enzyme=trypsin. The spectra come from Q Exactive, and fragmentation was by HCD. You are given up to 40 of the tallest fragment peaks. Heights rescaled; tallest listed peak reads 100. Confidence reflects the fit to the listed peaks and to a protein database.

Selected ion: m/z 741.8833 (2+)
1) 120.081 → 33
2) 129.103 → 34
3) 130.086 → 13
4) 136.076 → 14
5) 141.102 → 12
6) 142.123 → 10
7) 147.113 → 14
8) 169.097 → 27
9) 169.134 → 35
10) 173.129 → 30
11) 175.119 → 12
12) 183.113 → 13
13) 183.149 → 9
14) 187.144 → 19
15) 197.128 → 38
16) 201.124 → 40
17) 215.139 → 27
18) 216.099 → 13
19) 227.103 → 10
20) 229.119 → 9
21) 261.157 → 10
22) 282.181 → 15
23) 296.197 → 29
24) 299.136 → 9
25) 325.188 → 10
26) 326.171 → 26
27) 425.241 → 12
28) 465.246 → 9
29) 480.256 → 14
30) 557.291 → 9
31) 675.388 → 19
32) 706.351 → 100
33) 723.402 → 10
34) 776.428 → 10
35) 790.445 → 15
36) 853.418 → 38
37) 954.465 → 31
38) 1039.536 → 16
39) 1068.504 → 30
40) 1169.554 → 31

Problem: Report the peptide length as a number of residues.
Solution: Length: 13 residues.

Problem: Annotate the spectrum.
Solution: 120.081 imm(F); 173.129 a2; 175.119 y1; 183.113 b2-H2O; 187.144 int LT-CO; 197.128 int LT-H2O; 201.124 b2; 215.139 int LT; 216.099 int TN; 227.103 int PE; 296.197 b3-H2O; 480.256 y4; 706.351 y6; 853.418 y7; 954.465 y8; 1068.504 y9; 1169.554 y10

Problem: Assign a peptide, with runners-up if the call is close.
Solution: LSLTNTFPEFTGR (very high, 99%)

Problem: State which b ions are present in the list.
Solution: b2.